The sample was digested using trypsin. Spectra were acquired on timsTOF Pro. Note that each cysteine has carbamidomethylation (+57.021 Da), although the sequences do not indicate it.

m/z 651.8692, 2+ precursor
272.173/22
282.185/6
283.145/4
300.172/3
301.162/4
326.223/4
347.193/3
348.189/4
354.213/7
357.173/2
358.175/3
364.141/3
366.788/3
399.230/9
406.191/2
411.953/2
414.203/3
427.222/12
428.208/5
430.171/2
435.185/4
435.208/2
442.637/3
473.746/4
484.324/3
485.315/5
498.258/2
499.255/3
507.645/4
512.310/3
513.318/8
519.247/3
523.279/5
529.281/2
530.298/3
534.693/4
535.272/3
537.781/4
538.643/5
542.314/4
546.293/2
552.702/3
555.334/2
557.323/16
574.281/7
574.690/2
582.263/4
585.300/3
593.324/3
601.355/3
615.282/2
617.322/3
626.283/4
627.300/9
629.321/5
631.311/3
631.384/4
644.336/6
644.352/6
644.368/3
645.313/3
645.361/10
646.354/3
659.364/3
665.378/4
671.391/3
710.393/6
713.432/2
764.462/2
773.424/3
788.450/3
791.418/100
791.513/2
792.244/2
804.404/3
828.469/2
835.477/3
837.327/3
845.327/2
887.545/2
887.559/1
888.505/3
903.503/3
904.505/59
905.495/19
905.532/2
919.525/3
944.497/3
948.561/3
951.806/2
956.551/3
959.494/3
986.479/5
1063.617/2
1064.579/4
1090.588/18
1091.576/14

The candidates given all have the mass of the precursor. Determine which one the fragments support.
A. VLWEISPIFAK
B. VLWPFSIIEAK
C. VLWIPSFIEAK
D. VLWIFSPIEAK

Candidate D. The b and y ion matches total 2 for A, 4 for B, 5 for C and 7 for D.

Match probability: 0.99
Assignments: 347.193 -> y3; 348.189 -> internal IFS; 399.230 -> b3; 484.324 -> a4; 512.310 -> b4; 557.323 -> y5; 593.324 -> y10-H2O++; 644.368 -> y6; 773.424 -> y7-H2O; 791.418 -> y7; 904.505 -> y8; 956.551 -> b8; 1090.588 -> y9